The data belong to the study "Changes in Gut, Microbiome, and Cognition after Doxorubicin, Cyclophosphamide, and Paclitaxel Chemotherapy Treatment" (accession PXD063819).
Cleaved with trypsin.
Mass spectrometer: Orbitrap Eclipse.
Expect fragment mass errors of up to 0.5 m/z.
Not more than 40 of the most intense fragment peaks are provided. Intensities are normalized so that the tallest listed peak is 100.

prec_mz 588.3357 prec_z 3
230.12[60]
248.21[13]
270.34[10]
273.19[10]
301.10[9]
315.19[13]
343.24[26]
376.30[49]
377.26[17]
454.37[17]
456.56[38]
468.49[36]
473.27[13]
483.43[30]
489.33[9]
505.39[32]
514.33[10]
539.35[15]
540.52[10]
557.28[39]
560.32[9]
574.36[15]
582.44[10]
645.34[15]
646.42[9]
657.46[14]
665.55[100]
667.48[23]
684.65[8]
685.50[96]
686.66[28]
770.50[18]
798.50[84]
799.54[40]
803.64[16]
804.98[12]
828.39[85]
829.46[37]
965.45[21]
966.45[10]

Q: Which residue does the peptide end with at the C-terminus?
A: Residue: lysine (K).

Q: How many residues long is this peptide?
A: 10 residues long.

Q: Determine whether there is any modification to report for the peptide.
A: Yes; a TMT 6/10/11-plex tag on the N-terminus, carbamidomethylation on C8 and a TMT 6/10/11-plex tag on K10.

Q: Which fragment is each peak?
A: {"315.19": "a1", "343.24": "b1", "376.30": "y1", "377.26": "y1 13C", "468.49": "b6(2+)", "483.43": "y5(2+)", "505.39": "y2", "539.35": "b3-H2O", "557.28": "b3", "582.44": "p-H2O(3+)", "645.34": "y8-H2O(2+)", "657.46": "a4", "665.55": "y3", "667.48": "b4-H2O", "685.50": "b4", "686.66": "b4 13C", "798.50": "b5", "799.54": "b5 13C", "828.39": "y4", "829.46": "y4 13C", "965.45": "y5", "966.45": "y5 13C"}

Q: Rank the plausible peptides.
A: [+229.1629]-LLTQLHYC[+57.0215]EK[+229.1629] (firm)